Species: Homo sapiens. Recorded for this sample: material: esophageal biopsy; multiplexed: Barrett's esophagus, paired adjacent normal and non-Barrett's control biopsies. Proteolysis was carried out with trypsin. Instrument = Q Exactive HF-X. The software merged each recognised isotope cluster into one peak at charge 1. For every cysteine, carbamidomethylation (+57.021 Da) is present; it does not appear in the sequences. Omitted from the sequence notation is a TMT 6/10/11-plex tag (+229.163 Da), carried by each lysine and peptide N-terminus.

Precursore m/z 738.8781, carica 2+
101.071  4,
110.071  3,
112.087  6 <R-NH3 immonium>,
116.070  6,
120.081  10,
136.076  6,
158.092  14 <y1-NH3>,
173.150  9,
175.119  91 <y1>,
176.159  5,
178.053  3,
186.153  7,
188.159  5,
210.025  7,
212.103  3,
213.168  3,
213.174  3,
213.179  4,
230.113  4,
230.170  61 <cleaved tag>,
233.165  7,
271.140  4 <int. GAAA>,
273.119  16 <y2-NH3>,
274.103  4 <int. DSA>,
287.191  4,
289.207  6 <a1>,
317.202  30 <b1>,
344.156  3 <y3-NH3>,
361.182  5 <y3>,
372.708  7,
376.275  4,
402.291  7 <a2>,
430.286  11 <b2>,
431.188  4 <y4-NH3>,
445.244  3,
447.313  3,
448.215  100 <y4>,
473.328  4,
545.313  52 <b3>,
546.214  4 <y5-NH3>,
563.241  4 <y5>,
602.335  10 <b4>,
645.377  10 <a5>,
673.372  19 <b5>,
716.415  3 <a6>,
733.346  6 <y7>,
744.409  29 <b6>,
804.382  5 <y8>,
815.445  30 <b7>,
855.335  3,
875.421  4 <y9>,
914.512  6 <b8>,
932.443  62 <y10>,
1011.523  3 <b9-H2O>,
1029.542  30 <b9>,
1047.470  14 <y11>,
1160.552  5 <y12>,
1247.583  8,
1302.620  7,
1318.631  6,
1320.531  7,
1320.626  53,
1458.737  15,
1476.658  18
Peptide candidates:
#1 SLDGAAAVDSADR, 99%
Mods: only the fixed ones
Elemental formula: C57[13C]4H102N17[15N]O24
Theoretical neutral mass: 1475.7419 Da
Share of listed intensity explained: 74%
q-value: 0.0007
Protein match: Protein 4.1 (EPB41, P11171)
Residues: 542-554
Observed mass: 1475.742 Da
Residues whose order the peaks leave open: A11-D12